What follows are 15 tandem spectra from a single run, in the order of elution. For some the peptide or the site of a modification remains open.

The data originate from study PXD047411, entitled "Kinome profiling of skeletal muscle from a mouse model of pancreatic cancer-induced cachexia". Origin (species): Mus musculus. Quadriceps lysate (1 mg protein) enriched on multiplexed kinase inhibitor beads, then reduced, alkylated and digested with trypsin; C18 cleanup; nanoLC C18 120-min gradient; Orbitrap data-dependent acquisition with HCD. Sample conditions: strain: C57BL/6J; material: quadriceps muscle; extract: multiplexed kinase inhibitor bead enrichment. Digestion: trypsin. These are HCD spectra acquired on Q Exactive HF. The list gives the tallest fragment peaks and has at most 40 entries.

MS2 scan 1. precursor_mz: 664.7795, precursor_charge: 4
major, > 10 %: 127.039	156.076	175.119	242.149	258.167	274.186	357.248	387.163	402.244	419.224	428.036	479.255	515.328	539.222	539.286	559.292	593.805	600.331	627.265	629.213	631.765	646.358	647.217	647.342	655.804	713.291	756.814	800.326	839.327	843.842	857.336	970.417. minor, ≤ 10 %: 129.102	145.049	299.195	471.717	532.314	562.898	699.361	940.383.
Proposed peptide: SEQHGSSSGLSSSYGQHGSGSHQSSGH
Est. probability: 90%
Precursor error: -1.6 ppm | Explained intensity: 26% | Bond coverage: 10 of 26 | Observed mass: 2655.089 Da
Peaks accounted for: 156.076 is y1 | 387.163 is y4 | 539.222 is b5 | 562.898 is y17^3+ | 631.765 is y13^2+ | 713.291 is b7 | 756.814 is y15^2+ | 800.326 is b8 | 839.327 is b9-H2O | 843.842 is y17^2+ | 857.336 is b9 | 940.383 is y10 | 970.417 is b10

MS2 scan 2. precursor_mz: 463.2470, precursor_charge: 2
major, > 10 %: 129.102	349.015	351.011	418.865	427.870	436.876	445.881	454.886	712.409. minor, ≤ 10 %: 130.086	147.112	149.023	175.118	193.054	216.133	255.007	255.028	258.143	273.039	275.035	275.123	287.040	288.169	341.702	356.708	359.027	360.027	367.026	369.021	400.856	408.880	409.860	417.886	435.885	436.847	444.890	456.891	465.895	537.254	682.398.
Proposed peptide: HHYVIEK
Est. probability: 25%
Observed mass: 924.479 Da
Peaks accounted for: 129.102 is y1-H2O | 130.086 is y1-NH3 | 147.112 is y1 | 258.143 is y2-H2O | 275.123 is b2 | 537.254 is b4

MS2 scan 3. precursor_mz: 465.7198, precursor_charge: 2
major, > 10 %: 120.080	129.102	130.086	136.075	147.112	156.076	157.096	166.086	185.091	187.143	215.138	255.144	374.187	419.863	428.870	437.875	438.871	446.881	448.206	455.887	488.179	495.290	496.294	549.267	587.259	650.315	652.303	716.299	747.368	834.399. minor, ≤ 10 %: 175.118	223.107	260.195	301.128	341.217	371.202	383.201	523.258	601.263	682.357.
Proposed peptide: TLEGM[Oxidation]GAVH
Est. probability: 80%
Observed mass: 929.425 Da
Peaks accounted for: 156.076 is y1 | 187.143 is a2 | 215.138 is b2 | 255.144 is y2 | 383.201 is y4 | 523.258 is y6-CH4SO | 587.259 is y6 | 652.303 is y7-CH4SO | 716.299 is y7

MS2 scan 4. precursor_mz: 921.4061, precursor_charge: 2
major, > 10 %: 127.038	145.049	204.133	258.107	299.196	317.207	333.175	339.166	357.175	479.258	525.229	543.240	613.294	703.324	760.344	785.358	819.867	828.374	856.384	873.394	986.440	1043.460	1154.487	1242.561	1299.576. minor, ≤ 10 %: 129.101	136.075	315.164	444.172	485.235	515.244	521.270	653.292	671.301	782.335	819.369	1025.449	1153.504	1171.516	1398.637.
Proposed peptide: GEP[Oxidation]GSVGAQGP[Oxidation]P[Oxidation]GPSGEEGK
Est. probability: 70%
Observed mass: 1840.798 Da
Peaks accounted for: 129.101 is y1-H2O | 204.133 is y2 | 258.107 is P[Oxidation]GS internal | 315.164 is y3-H2O | 333.175 is y3 | 357.175 is P[Oxidation]GSV internal | 444.172 is b5 | 485.235 is P[Oxidation]GSVGA internal | 515.244 is a6 | 525.229 is b6-H2O | 543.240 is b6 | 653.292 is b8-H2O | 671.301 is b8 | 703.324 is y7 | 760.344 is y8 | 782.335 is b9-NH3 | 819.369 is y18-H2O^2+ | 819.867 is y18-NH3^2+ | 828.374 is y18^2+ | 856.384 is b10 | 873.394 is y9 | 986.440 is y10 | 1025.449 is y11-H2O | 1043.460 is y11 | 1153.504 is y12-H2O | 1154.487 is y12-NH3 | 1171.516 is y12 | 1242.561 is y13 | 1299.576 is y14 | 1398.637 is y15

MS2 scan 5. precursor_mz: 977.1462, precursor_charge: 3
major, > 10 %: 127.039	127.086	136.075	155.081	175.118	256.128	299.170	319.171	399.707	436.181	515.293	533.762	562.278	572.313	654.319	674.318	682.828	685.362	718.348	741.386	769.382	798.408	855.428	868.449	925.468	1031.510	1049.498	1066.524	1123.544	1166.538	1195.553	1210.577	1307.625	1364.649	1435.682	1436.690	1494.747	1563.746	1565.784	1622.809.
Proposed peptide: GP[Oxidation]KGENGIVGPTGSVGAAGPSGPNGP[Oxidation]P[Oxidation]GPVGSR
Est. probability: 50%
Observed mass: 2928.417 Da
Peaks accounted for: 127.086 is GP-CO internal | 155.081 is GP internal | 175.118 is y1 | 256.128 is GPT internal | 299.170 is b3 | 319.171 is y3 | 399.707 is y8^2+ | 515.293 is y5 | 533.762 is y11^2+ | 562.278 is y12^2+ | 572.313 is y6 | 654.319 is y14^2+ | 674.318 is y15-NH3^2+ | 682.828 is y15^2+ | 685.362 is y7 | 718.348 is y16^2+ | 741.386 is a8 | 769.382 is b8 | 798.408 is y8 | 855.428 is y9 | 868.449 is b9 | 925.468 is b10 | 1049.498 is y11-NH3 | 1066.524 is y11 | 1123.544 is y12 | 1210.577 is y13 | 1307.625 is y14 | 1364.649 is y15 | 1435.682 is y16 | 1436.690 is y16 13C | 1494.747 is b17 | 1563.746 is y18 | 1565.784 is b18 | 1622.809 is b19

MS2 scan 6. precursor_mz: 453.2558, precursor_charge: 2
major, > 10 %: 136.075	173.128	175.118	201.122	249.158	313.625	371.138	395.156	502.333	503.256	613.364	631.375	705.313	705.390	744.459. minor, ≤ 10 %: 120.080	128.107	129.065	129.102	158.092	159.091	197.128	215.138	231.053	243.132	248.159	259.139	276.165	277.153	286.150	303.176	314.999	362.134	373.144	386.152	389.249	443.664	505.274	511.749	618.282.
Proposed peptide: no reliable match
Observed mass: 904.497 Da

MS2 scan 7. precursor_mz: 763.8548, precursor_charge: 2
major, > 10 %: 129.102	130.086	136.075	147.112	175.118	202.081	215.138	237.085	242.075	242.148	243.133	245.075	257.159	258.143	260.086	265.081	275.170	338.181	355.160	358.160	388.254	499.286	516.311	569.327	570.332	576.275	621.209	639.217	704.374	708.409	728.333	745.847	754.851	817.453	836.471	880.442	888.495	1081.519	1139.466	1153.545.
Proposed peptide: IEDEQALGMQLQK and an aluminium ion in place of three protons (+23.958 Da), position not fixed by the fragments
Est. probability: 90%
Observed mass: 1525.695 Da
Peaks accounted for: 129.102 is y1-H2O | 130.086 is y1-NH3 | 147.112 is y1 | 215.138 is a2 | 242.148 is QL internal | 243.133 is b2 | 245.075 is ED internal | 257.159 is y2-H2O | 258.143 is y2-NH3 | 275.170 is y2 | 358.160 is b3 | 388.254 is y3 | 499.286 is y4-NH3 | 516.311 is y4 | 576.275 is y10-H2O^2+ | 621.209 is b5-H2O | 639.217 is b5 | 704.374 is y6 | 754.851 is precursor-H2O^2+ | 817.453 is y7 | 888.495 is y8 | 1139.466 is b10

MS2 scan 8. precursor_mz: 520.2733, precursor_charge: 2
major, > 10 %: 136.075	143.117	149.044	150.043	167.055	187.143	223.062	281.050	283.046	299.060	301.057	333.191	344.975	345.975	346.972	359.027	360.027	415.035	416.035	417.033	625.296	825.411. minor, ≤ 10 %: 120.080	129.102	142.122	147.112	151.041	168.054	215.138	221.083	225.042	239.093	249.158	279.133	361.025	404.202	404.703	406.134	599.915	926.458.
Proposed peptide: ITSIYEWK
Est. probability: 85%
Precursor error: -6.3 ppm | Explained intensity: 19% | Bond coverage: 5 of 7 | Observed mass: 1038.532 Da
Peaks accounted for: 129.102 is y1-H2O | 136.075 is Y immonium | 147.112 is y1 | 187.143 is a2 | 215.138 is b2 | 333.191 is y2 | 404.202 is y6-H2O^2+ | 625.296 is y4 | 825.411 is y6 | 926.458 is y7

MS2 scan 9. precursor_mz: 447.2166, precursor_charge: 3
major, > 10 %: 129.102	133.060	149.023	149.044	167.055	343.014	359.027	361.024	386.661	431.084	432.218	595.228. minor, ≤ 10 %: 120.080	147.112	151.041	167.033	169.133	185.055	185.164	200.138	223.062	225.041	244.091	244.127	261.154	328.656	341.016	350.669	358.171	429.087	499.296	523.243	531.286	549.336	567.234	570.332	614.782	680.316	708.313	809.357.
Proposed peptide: DQIVDLTVGNNK with an aluminium ion in place of three protons (+23.958 Da); the site is not settled
Est. probability: 90%
Observed mass: 1338.628 Da
Peaks accounted for: 129.102 is y1-H2O | 147.112 is y1 | 244.091 is b2 | 244.127 is y2-NH3 | 261.154 is y2 | 358.171 is y3-NH3 | 432.218 is y4 | 531.286 is y5 | 567.234 is a5 | 595.228 is b5 | 680.316 is a6 | 708.313 is b6 | 809.357 is b7

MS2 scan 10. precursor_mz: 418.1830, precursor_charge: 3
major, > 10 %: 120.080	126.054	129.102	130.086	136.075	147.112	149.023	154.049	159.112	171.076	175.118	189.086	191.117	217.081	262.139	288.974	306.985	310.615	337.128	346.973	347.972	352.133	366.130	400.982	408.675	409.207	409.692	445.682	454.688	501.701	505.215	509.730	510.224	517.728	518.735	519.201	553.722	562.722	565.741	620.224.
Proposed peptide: SELAYEIFDK with a calcium ion in place of two protons (+37.947 Da) (unlocalised)
Est. probability: 40%
Observed mass: 1251.527 Da
Peaks accounted for: 120.080 is F immonium | 129.102 is y1-H2O | 130.086 is y1-NH3 | 136.075 is Y immonium | 147.112 is y1 | 189.086 is a2 | 217.081 is b2 | 262.139 is y2 | 409.207 is y3 | 509.730 is y8-H2O^2+ | 510.224 is y8-NH3^2+ | 518.735 is y8^2+

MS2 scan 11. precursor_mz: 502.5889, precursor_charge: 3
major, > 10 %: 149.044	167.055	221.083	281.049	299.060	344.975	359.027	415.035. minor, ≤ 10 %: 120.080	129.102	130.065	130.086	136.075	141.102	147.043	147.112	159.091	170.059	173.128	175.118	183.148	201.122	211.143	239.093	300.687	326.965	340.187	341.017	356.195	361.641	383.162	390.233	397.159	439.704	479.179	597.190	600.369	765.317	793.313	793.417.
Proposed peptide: GNNVLADAIPITAAK and a calcium ion in place of two protons (+37.947 Da), position not fixed by the fragments
Est. probability: 40%
Observed mass: 1504.745 Da
Peaks accounted for: 129.102 is y1-H2O | 130.086 is y1-NH3 | 147.112 is y1 | 201.122 is y2-NH3 | 300.687 is y6^2+ | 390.233 is y4 | 600.369 is y6 | 765.317 is a8 | 793.313 is b8

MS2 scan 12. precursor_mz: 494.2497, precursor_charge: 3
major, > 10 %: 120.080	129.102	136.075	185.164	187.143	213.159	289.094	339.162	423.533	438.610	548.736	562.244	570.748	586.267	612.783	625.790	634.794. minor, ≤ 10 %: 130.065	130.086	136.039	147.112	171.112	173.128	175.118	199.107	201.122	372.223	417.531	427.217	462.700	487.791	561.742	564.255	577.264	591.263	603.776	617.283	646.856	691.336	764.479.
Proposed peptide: VLPTIDLSTMPQK plus a calcium ion in place of two protons (+37.947 Da), site not determined
Est. probability: 40%
Observed mass: 1479.727 Da
Peaks accounted for: 129.102 is y1-H2O | 130.086 is y1-NH3 | 147.112 is y1 | 171.112 is PT-CO internal | 173.128 is LS-CO internal | 185.164 is a2 | 199.107 is PT internal | 201.122 is LS internal | 213.159 is b2 | 372.223 is y3 | 423.533 is y11^3+ | 577.264 is y10-H2O^2+ | 586.267 is y10^2+ | 625.790 is y11-H2O^2+ | 634.794 is y11^2+ | 691.336 is y6

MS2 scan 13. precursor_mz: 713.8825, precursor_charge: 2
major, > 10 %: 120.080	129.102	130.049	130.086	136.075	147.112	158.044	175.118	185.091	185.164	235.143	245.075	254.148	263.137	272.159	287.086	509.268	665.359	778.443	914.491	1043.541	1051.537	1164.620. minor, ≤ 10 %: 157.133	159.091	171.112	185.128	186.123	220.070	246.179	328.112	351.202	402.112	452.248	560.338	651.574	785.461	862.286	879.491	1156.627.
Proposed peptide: YVLGDTLGVGTFGK
Est. probability: 99%
Precursor error: +0.0 ppm | Explained intensity: 69% | Bond coverage: 9 of 13 | Observed mass: 1425.750 Da
Peaks accounted for: 120.080 is F immonium | 129.102 is y1-H2O | 130.086 is y1-NH3 | 136.075 is Y immonium | 147.112 is y1 | 171.112 is LG internal | 186.123 is y2-H2O | 235.143 is a2 | 254.148 is TLG-H2O internal | 263.137 is b2 | 272.159 is TLG internal | 351.202 is y3 | 452.248 is y4 | 509.268 is y5 | 665.359 is y7 | 778.443 is y8 | 879.491 is y9 | 1051.537 is y11 | 1164.620 is y12

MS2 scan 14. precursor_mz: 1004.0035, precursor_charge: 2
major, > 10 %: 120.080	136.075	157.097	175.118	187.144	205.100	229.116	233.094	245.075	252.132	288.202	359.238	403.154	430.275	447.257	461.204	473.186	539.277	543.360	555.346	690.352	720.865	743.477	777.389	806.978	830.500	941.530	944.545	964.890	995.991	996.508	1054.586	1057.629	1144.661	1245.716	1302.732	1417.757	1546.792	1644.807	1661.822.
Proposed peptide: TMLDEDGTSLNSSILAALR
Est. probability: 99%
Precursor error: -3.3 ppm | Explained intensity: 72% | Bond coverage: 16 of 18 | Observed mass: 2005.992 Da
Peaks accounted for: 175.118 is y1 | 205.100 is a2 | 229.116 is LD internal | 233.094 is b2 | 245.075 is DE internal | 288.202 is y2 | 359.238 is y3 | 430.275 is y4 | 461.204 is b4 | 473.186 is LDED internal | 543.360 is y5 | 743.477 is y7 | 830.500 is y8 | 944.545 is y9 | 1057.629 is y10 | 1144.661 is y11 | 1245.716 is y12 | 1302.732 is y13 | 1417.757 is y14 | 1546.792 is y15 | 1644.807 is y16-NH3 | 1661.822 is y16

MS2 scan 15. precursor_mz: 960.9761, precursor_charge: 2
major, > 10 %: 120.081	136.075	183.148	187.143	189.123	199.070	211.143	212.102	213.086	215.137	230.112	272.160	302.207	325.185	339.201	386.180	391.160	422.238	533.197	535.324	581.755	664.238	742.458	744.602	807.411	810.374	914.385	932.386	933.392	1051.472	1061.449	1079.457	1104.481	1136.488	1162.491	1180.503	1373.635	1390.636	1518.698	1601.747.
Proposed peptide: ESGYNMIHFTPLQTLGL
Est. probability: 90%
Precursor error: -3.9 ppm | Explained intensity: 78% | Bond coverage: 7 of 16 | Observed mass: 1919.938 Da
Peaks accounted for: 120.081 is F immonium | 136.075 is Y immonium | 183.148 is PL-CO internal | 187.143 is TL-CO internal | 189.123 is y2 | 199.070 is b2-H2O | 211.143 is PL internal | 212.102 is QT-H2O internal | 215.137 is TL internal | 230.112 is QT internal | 272.160 is TLG internal | 302.207 is y3 | 339.201 is PLQ internal | 386.180 is HFT internal | 533.197 is b5-H2O | 581.755 is b10-H2O^2+ | 664.238 is b6-H2O | 810.374 is b14^2+ | 914.385 is b8-H2O | 932.386 is b8 | 933.392 is b8 13C | 1061.449 is b9-H2O | 1079.457 is b9 | 1162.491 is b10-H2O | 1180.503 is b10 | 1390.636 is b12 | 1518.698 is b13 | 1601.747 is b14-H2O